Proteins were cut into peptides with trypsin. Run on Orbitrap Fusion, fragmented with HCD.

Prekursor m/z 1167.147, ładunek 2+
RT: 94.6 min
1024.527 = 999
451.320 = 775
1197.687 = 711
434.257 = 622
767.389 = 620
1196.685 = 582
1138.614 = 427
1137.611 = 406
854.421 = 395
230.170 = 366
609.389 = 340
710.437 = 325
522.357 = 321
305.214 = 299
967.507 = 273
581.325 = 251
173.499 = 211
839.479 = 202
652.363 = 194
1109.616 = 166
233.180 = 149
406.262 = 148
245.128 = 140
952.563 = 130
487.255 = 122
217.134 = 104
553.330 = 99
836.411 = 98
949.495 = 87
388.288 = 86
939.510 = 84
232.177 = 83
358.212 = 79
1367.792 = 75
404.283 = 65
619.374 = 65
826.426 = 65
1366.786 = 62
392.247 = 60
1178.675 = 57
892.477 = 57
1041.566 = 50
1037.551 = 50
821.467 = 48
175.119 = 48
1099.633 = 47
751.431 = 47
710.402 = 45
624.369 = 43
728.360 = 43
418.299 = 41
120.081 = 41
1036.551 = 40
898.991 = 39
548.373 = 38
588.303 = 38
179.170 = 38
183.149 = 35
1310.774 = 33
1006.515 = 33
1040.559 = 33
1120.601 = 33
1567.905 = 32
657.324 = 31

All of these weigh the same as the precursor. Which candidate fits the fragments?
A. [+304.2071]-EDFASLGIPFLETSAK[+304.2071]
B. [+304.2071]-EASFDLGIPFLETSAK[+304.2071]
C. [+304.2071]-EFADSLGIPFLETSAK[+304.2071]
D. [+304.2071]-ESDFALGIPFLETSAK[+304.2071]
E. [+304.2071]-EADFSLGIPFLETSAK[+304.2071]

C.

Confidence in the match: 99%
Annotation: imm(F) at 120.08 | int PF-CO at 217.13 | int PF at 245.13 | intact tag at 305.21 | int IPF at 358.21 | a1 at 406.26 | b1 at 434.26 | y1 at 451.32 | int PFLE at 487.26 | y2 at 522.36 | a2 at 553.33 | b2 at 581.33 | int PFLET at 588.30 | y3 at 609.39 | a3 at 624.37 | b3 at 652.36 | y4 at 710.44 | b4 at 767.39 | y5-H2O at 821.47 | a5 at 826.43 | b5-H2O at 836.41 | y5 at 839.48 | b5 at 854.42 | a6 at 939.51 | b6-H2O at 949.50 | y6 at 952.56 | b6 at 967.51 | b7-H2O at 1006.52 | b7 at 1024.53 | y7 at 1099.63 | a8 at 1109.62 | b8 at 1137.61 | b8+i at 1138.61 | y8-H2O at 1178.68 | y8 at 1196.69 | y8+i at 1197.69 | y10 at 1366.79 | y10+i at 1367.79